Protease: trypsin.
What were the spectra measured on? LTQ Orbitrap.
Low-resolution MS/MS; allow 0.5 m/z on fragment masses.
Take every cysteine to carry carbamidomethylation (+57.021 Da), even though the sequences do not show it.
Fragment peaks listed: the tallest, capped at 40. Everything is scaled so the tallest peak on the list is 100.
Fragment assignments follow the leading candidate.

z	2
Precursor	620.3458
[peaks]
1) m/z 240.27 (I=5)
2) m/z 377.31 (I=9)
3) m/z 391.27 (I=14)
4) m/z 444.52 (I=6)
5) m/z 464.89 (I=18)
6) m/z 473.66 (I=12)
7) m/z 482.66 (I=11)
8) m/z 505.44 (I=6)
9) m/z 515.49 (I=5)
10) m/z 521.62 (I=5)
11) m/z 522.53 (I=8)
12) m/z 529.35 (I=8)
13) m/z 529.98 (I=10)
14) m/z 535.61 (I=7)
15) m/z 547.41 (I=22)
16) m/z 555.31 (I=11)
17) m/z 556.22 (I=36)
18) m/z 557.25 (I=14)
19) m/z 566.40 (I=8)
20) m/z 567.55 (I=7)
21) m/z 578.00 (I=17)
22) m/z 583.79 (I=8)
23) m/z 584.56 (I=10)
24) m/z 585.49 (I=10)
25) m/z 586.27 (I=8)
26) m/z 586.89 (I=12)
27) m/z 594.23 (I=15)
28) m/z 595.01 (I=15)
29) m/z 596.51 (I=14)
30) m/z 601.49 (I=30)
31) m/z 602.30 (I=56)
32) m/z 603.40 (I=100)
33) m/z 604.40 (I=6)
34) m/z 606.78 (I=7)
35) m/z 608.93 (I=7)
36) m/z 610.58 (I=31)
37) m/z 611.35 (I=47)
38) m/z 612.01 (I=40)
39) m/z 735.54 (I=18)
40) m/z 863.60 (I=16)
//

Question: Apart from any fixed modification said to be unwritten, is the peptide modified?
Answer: No, none.

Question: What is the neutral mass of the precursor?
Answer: Neutral mass = 2 × (m/z − 1.00728) = 1238.677 Da.

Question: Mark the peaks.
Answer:
377.31 y3 +TEK
505.44 y4 +K
535.61 b4
735.54 b6 +AE
863.60 b7 +K
547.41 b9²⁺ +TE
611.35 p-H2O²⁺

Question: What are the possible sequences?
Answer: RQHIAEKTEK (prob. 95%)

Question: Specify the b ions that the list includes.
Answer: b4, b6, b7 and b9.

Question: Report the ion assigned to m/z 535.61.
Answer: m/z 535.61 = b4; the first 4 residues (RQHI), charge 1+.

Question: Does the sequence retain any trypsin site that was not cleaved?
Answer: The number of missed sites is 2: after R1 and K7.